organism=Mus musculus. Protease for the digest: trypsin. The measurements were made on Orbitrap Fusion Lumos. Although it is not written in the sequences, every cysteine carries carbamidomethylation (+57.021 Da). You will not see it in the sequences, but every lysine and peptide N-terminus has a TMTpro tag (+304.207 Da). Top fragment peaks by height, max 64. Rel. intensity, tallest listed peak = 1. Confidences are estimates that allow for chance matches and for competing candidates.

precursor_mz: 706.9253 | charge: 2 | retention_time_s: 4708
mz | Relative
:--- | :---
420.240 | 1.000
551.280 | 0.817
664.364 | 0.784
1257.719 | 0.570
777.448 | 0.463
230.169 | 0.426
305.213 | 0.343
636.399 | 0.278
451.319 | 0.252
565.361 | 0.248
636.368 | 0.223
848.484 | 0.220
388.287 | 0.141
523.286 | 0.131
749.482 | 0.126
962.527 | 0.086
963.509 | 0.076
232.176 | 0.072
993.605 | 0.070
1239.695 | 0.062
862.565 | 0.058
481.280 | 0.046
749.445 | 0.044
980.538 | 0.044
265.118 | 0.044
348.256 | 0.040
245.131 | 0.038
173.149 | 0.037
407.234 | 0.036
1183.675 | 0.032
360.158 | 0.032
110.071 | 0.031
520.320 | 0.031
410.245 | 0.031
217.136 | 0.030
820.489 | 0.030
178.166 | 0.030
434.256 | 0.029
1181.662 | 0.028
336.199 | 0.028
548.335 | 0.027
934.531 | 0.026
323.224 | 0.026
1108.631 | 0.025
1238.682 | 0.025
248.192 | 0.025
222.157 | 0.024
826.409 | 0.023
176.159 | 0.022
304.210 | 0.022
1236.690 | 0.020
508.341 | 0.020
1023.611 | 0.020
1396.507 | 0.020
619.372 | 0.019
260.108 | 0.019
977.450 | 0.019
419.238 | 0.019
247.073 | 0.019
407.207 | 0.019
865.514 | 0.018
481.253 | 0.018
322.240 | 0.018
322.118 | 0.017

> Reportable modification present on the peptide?
The answer is no.

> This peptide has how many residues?
Length: 7 residues.

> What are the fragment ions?
451.319 y1, 565.361 y2, 636.399 y3, 749.482 y4, 862.565 y5, 993.605 y6, 420.240 b1, 551.280 b2, 664.364 b3, 777.448 b4, 848.484 b5, 962.527 b6, 548.335 y2-NH3, 619.372 y3-NH3, 523.286 a2, 636.368 a3, 820.489 a5, 934.531 a6, 217.136 int. ML-CO, 245.131 int. ML, 305.213 cleaved tag

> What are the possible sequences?
- DMLLANK: near certain, 99%

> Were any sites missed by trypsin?
None were missed.

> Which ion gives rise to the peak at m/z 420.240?
For m/z 420.240, the assignment is b1: the first residue (D), charge 1+.

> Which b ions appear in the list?
b1, b2, b3, b4, b5 and b6.